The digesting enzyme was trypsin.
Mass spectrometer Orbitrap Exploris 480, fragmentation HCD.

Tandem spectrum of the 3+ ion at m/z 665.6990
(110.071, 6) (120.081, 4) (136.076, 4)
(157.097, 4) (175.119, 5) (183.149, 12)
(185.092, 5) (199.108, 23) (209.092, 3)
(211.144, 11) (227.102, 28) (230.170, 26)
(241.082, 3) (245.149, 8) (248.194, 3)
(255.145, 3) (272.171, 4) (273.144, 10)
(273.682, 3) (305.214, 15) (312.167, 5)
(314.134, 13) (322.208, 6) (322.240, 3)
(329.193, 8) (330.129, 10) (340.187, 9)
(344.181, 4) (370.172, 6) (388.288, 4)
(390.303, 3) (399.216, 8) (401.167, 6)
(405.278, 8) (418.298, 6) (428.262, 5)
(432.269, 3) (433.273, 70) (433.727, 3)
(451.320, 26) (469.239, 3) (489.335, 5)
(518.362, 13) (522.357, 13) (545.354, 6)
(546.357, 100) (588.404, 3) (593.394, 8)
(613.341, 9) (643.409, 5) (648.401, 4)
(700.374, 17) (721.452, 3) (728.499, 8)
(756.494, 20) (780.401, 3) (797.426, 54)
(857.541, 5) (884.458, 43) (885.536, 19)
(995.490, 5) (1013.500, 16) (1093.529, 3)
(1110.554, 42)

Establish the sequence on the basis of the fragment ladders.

Precursor m/z 665.6990, charge 3+, neutral mass 1994.075 Da.

y-ion ladder, read starting at the C-terminus, from H2O plus a proton (19.018):
y1 175.119: +156.101 = R
y2 272.171: +97.052 = P
y3 329.193: +57.022 = G
y4 428.262: +99.069 = V
y6 613.341: +185.079 = perhaps A + N, or G + Q (order unknown)
y7 700.374: +87.033 = S
y8 797.426: +97.052 = P
y9 884.458: +87.032 = S
y10 1013.500: +129.042 = E
y11 1110.554: +97.054 = P
Subtracting the last y ion from MH+: 884.53 = a gap that this step does not resolve

b ions in order from the N-terminus, measured from a proton (1.007):
b1 433.273: +432.266 = Q with the terminal +304.21
b2 546.357: +113.084 = L/I
b3 643.409: +97.052 = P
b4 756.494: +113.085 = L/I
b5 885.536: +129.042 = E

Combined: (tmtpro)-QLPLEPESPS[185.079 Da]VGPR. These steps give only the mass of each gap. L stands for leucine or isoleucine, which have the same mass.

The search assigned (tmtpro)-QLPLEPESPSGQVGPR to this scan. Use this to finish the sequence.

Gap 185.079 -> GQ (185.080)
Calculated mass 1994.076 Da; observed 1994.075 Da.

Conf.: 0.99
Peak annotations: {"157.097": "int. VG", "175.119": "y1", "183.149": "int. LP-CO", "185.092": "int. SP", "199.108": "int. EP-CO", "209.092": "int. EP-H2O", "211.144": "int. LP", "227.102": "int. EP", "255.145": "y2-NH3", "272.171": "y2", "305.214": "whole tag", "312.167": "y3-NH3", "314.134": "int. PES", "329.193": "y3", "340.187": "int. PLE", "370.172": "int. PSGQ", "399.216": "y8++", "401.167": "int. ESPS", "405.278": "a1", "428.262": "y4", "433.273": "b1", "433.727": "y9-H2O++", "469.239": "int. PSGQV", "518.362": "a2", "546.357": "b2", "613.341": "y6", "643.409": "b3", "700.374": "y7", "728.499": "a4", "756.494": "b4", "780.401": "y8-NH3", "797.426": "y8", "857.541": "a5", "884.458": "y9", "885.536": "b5", "995.490": "y10-H2O", "1013.500": "y10", "1093.529": "y11-NH3", "1110.554": "y11"}